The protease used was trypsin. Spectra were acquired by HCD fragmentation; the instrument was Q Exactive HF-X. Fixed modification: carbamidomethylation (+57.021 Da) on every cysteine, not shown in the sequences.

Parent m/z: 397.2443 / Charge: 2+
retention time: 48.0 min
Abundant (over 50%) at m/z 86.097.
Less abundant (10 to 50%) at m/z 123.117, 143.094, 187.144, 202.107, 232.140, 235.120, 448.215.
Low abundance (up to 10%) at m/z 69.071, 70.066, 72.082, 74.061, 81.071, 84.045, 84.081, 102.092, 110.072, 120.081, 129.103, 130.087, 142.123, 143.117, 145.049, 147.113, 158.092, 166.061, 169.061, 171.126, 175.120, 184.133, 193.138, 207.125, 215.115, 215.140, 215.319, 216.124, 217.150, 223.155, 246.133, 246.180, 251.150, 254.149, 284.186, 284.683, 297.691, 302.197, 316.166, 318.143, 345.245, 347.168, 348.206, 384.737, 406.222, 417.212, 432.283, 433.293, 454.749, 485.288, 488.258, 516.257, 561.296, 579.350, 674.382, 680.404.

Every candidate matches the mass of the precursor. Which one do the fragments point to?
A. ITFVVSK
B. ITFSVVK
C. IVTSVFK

The answer is B, ITFSVVK.

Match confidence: very high, 99%
Ions assigned: 72.082 = immonium V, 74.061 = immonium T, 84.081 = immonium K-NH3, 86.097 = immonium L/I, 120.081 = immonium F, 129.103 = y1-H2O+, 130.087 = y1-NH3+, 147.113 = y1+, 187.144 = a2+, 215.140 = b2+, 246.180 = y2+, 345.245 = y3+, 432.283 = y4+, 579.350 = y5+, 680.404 = y6+